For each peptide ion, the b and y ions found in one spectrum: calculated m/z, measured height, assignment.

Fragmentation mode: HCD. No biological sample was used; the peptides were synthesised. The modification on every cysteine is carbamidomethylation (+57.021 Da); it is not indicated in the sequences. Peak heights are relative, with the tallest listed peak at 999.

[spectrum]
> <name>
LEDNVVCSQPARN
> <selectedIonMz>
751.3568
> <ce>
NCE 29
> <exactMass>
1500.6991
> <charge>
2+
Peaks
  133.061 30 (y1)
  243.134 190 (b2)
  289.162 80 (y2)
  358.161 90 (b3)
  457.252 599 (y4)
  472.204 120 (b4)
  571.272 230 (b5)
  585.310 70 (y5)
  670.341 60 (b6)
  672.342 280 (y6)
  685.330 80 (b12²⁺)
  832.373 709 (y7)
  931.441 999 (y8)
  1030.510 100 (y9)
  1144.553 70 (y10)
  1259.580 170 (y11)

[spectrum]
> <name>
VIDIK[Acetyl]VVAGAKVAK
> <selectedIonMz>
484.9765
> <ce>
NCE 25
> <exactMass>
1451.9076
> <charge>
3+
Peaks
  147.113 20 (y1)
  213.160 140 (b2)
  218.150 10 (y2)
  306.192 10 (b5²⁺)
  317.218 10 (y3)
  322.708 20 (y7²⁺)
  328.187 40 (b3)
  372.242 20 (y8²⁺)
  421.777 20 (y9²⁺)
  506.829 150 (y10²⁺)
  563.371 90 (y11²⁺)
  573.372 60 (y6)
  611.376 30 (b5)
  620.885 999 (y12²⁺)
  644.409 100 (y7)
  677.427 220 (y13²⁺)
  710.445 20 (b6)
  743.477 110 (y8)
  842.546 80 (y9)
  1012.651 30 (y10)

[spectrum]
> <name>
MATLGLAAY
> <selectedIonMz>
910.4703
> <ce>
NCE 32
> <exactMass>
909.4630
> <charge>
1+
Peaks
  182.081 285 (y1)
  203.085 506 (b2)
  253.118 415 (y2)
  304.133 999 (b3)
  324.155 130 (y3)
  417.217 91 (b4)
  437.239 39 (y4)
  474.238 753 (b5)
  587.322 337 (b6)
  658.359 246 (b7)
  729.396 52 (b8)

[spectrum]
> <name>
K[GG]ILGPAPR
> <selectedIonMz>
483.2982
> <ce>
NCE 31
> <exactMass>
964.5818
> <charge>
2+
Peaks
  175.119 50 (y1)
  272.172 50 (y2)
  356.229 80 (b2)
  440.262 120 (y4)
  469.313 70 (b3)
  497.283 440 (y5)
  526.335 20 (b4)
  610.367 999 (y6)
  723.451 160 (y7)

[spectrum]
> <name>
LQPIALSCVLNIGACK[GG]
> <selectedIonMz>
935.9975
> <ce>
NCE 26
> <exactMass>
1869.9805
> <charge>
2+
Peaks
  242.150 300 (b2)
  261.156 100 (y1)
  339.203 30 (b3)
  421.186 150 (y2)
  452.287 40 (b4)
  492.223 60 (y3)
  523.324 80 (b5)
  549.245 290 (y4)
  636.408 100 (b6)
  662.329 120 (y5)
  723.440 30 (b7)
  776.372 190 (y6)
  815.426 999 (y14²⁺)
  879.456 40 (y15²⁺)
  883.471 20 (b8)
  889.456 120 (y7)
  982.539 40 (b9)
  988.524 40 (y8)
  1095.623 50 (b10)
  1148.555 110 (y9)
  1209.666 60 (b11)
  1235.587 200 (y10)
  1322.750 70 (b12)
  1348.671 110 (y11)
  1379.771 10 (b13)
  1419.708 130 (y12)
  1532.792 10 (y13)
  1629.845 220 (y14)

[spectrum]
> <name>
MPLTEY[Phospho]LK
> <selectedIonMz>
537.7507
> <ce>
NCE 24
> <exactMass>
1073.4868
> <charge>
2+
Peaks
  147.113 30 (y1)
  229.101 70 (b2)
  342.185 150 (b3)
  423.704 60 (y6²⁺)
  443.232 20 (b4)
  472.230 999 (y7²⁺)
  503.227 30 (y3)
  632.269 70 (y4)
  733.317 280 (y5)
  846.401 250 (y6)
  928.389 30 (b7)
  943.454 360 (y7)

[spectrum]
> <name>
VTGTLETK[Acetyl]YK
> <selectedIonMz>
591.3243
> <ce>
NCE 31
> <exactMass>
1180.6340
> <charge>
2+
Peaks
  147.113 40 (y1)
  201.123 330 (b2)
  258.145 20 (b3)
  310.176 100 (y2)
  359.193 40 (b4)
  412.232 30 (y6²⁺)
  462.755 20 (y7²⁺)
  480.282 140 (y3)
  541.790 30 (y9²⁺)
  581.329 330 (y4)
  710.372 440 (y5)
  823.456 370 (y6)
  924.504 150 (y7)
  981.525 999 (y8)
  1082.573 330 (y9)

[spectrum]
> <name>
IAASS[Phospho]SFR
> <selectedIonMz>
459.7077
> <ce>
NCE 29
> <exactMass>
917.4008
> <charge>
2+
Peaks
  175.119 200 (y1)
  185.128 999 (b2)
  256.166 100 (b3)
  322.187 320 (y2)
  332.129 40 (y5²⁺)
  367.647 40 (y6²⁺)
  576.218 40 (y4)
  663.250 300 (y5)
  734.287 689 (y6)
  805.324 649 (y7)

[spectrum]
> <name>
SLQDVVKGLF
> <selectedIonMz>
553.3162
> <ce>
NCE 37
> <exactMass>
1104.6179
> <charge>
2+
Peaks
  166.086 649 (y1)
  201.123 390 (b2)
  279.170 60 (y2)
  329.182 70 (b3)
  414.235 30 (b8²⁺)
  444.209 110 (b4)
  464.287 999 (y4)
  543.277 100 (b5)
  563.355 410 (y5)
  662.424 110 (y6)
  777.451 130 (y7)
  827.462 170 (b8)
  905.509 50 (y8)

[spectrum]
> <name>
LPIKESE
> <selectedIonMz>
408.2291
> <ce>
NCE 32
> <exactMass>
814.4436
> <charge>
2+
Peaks
  148.060 140 (y1)
  211.144 140 (b2)
  235.092 50 (y2)
  351.687 999 (y6²⁺)
  364.135 30 (y3)
  492.230 490 (y4)
  605.314 380 (y5)
  702.367 350 (y6)

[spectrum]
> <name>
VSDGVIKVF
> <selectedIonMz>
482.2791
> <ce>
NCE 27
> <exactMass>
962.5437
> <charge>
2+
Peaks
  166.086 739 (y1)
  187.108 519 (b2)
  265.155 110 (y2)
  359.156 180 (b4)
  393.250 330 (y3)
  399.740 410 (b8²⁺)
  458.225 70 (b5)
  506.334 450 (y4)
  571.309 80 (b6)
  605.402 100 (y5)
  662.424 360 (y6)
  699.404 240 (b7)
  777.451 799 (y7)
  798.472 240 (b8)
  864.483 999 (y8)

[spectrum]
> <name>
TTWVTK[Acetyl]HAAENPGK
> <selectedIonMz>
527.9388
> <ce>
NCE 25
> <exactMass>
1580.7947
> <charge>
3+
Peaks
  147.113 10 (y1)
  203.103 150 (b2)
  301.187 30 (y3)
  389.182 20 (b3)
  412.206 10 (y8²⁺)
  415.230 10 (y4)
  497.259 30 (y9²⁺)
  547.783 190 (y10²⁺)
  597.317 290 (y11²⁺)
  615.310 20 (y6)
  686.347 30 (y7)
  689.841 10 (b12²⁺)
  690.357 999 (y12²⁺)
  740.881 60 (y13²⁺)
  823.406 20 (y8)
  1094.559 10 (y10)

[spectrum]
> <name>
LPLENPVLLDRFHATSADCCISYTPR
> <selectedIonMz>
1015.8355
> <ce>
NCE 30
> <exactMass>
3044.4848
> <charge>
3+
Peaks
  175.119 200 (y1)
  211.144 942 (b2)
  272.172 171 (y2)
  324.228 200 (b3)
  373.219 86 (y3)
  453.271 457 (b4)
  536.283 57 (y4)
  567.314 428 (b5)
  623.315 200 (y5)
  772.933 86 (b13²⁺)
  971.438 400 (y16²⁺)
  1028.952 171 (y17²⁺)
  1056.460 542 (y8)
  1085.494 86 (y18²⁺)
  1142.036 228 (y19²⁺)
  1240.096 999 (y21²⁺)
  1297.118 428 (y22²⁺)
  1329.556 86 (y11)
  1361.639 228 (y23²⁺)
  1430.604 86 (y12)

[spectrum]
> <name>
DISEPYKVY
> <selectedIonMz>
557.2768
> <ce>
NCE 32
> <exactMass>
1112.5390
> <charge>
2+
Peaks
  182.081 430 (y1)
  229.118 699 (b2)
  281.150 90 (y2)
  316.150 180 (b3)
  335.184 320 (y5²⁺)
  409.245 420 (y3)
  572.308 100 (y4)
  669.361 999 (y5)
  798.403 70 (y6)
  833.404 40 (b7)
  885.435 380 (y7)
  932.472 160 (b8)